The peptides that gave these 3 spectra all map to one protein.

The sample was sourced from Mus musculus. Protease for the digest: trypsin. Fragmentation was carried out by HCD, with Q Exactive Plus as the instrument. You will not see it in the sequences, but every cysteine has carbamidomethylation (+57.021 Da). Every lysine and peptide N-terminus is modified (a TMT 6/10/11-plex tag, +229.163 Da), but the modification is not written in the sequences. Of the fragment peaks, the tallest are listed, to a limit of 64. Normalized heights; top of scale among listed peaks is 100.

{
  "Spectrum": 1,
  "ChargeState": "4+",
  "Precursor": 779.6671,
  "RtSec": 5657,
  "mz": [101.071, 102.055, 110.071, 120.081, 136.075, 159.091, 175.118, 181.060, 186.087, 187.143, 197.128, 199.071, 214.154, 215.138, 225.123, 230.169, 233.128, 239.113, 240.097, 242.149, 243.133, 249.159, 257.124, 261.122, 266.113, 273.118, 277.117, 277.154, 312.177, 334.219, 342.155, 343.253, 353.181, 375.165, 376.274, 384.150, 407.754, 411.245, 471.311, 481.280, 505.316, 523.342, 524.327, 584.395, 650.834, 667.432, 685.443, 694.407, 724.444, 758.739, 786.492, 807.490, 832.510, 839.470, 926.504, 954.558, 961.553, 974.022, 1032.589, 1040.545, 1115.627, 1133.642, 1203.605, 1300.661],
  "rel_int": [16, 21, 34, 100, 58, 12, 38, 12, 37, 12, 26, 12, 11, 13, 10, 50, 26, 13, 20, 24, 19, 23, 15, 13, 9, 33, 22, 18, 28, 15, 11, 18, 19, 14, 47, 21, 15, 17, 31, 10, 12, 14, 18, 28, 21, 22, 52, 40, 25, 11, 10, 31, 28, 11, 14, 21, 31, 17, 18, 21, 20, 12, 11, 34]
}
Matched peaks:
175.118	y1
312.177	y2
411.245	y3
524.327	y4
724.444	y6
839.470	y7
926.504	y8
1040.545	y9
1203.605	y10
1300.661	y11
650.834	y11²⁺
343.253	b1
471.311	b2
584.395	b3
685.443	b4
832.510	b5
961.553	b6
1032.589	b7
1133.642	b8
667.432	b4-H2O
1115.627	b8-H2O
187.143	int. LT-CO
197.128	int. LT-H2O
214.154	int. QL-CO
215.138	int. LT
225.123	int. LE-H2O
233.128	int. PY-CO
242.149	int. QL
243.133	int. LE
257.124	int. QQ
261.122	int. PY
277.117	int. FE
375.165	int. PYN
101.071	imm Q
102.055	imm E
110.071	imm H
120.081	imm F
136.075	imm Y
230.169	cleaved tag
Assignment: IQLTFEATLQQLEAPYNSDTVLVHR
Estimated confidence: 99%

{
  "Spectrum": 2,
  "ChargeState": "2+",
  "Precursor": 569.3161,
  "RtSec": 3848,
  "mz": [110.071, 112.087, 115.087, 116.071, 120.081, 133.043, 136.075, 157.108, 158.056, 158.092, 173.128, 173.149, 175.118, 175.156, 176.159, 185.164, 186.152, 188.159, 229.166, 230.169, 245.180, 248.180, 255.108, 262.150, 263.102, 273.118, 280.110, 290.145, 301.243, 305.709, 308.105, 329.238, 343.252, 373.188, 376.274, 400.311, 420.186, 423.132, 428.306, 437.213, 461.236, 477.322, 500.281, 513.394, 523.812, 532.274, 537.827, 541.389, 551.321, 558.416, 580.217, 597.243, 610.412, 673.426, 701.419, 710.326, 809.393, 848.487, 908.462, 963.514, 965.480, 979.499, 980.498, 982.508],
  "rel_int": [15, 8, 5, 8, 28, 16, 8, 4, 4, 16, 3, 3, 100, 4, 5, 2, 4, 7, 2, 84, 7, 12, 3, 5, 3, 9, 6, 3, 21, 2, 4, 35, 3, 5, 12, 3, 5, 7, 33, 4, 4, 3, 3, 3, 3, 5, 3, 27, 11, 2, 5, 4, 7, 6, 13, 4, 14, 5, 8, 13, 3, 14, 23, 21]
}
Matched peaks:
175.118	y1
290.145	y2
437.213	y3
597.243	y4
710.326	y5
809.393	y6
329.238	b1
428.306	b2
541.389	b3
701.419	b4
848.487	b5
963.514	b6
157.108	y1-H2O
158.092	y1-NH3
273.118	y2-NH3
420.186	y3-NH3
580.217	y4-NH3
301.243	a1
400.311	a2
513.394	a3
673.426	a4
263.102	int. FD
280.110	int. CF-CO
308.105	int. CF
373.188	int. VLC
423.132	int. CFD
112.087	imm R-NH3
120.081	imm F
133.043	imm C(cam)
230.169	cleaved tag
Assignment: VVLCFDR
Estimated confidence: 99%

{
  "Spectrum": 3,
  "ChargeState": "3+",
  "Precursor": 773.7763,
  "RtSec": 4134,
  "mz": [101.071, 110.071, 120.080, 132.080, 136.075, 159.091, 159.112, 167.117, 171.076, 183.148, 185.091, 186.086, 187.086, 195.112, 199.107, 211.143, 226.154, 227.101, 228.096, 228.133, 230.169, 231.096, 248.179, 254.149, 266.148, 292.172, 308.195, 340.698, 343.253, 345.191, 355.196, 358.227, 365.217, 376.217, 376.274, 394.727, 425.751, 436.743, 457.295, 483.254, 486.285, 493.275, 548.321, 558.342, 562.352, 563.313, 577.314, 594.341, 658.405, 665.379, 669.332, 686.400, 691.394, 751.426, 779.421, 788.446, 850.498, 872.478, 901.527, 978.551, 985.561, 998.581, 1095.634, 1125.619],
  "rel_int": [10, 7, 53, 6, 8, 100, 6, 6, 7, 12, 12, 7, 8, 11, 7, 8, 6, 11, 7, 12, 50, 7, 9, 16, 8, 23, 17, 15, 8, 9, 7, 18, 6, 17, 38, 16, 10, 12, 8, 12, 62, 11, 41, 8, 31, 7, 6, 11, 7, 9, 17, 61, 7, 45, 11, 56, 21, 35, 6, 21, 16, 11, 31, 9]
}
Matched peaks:
376.274	y1
562.352	y2
691.394	y3
788.446	y4
394.727	y4²⁺
901.527	y5
998.581	y6
1095.634	y7
548.321	y7²⁺
358.227	b1
486.285	b2
751.426	b5
850.498	b6
978.551	b7
1125.619	b8
167.117	int. PP-CO
183.148	int. PL-CO
195.112	int. PP
199.107	int. PE-CO
211.143	int. PL
227.101	int. PE
228.133	int. VQ
266.148	int. PPA
308.195	int. PPL
365.217	int. PPAV
493.275	int. PPAVQ
101.071	imm Q
120.080	imm F
159.091	imm W
230.169	cleaved tag
Assignment: QQPPAVQFVPPLPEWK
Estimated confidence: 99%

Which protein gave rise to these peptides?
Lysine-specific histone demethylase 1A (Kdm1a, Q6ZQ88).

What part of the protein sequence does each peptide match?
IQLTFEATLQQLEAPYNSDTVLVHR (228-252), QQPPAVQFVPPLPEWK (633-648), VVLCFDR (663-669).

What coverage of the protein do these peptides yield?
Together they cover 48 out of 853 residues (6%).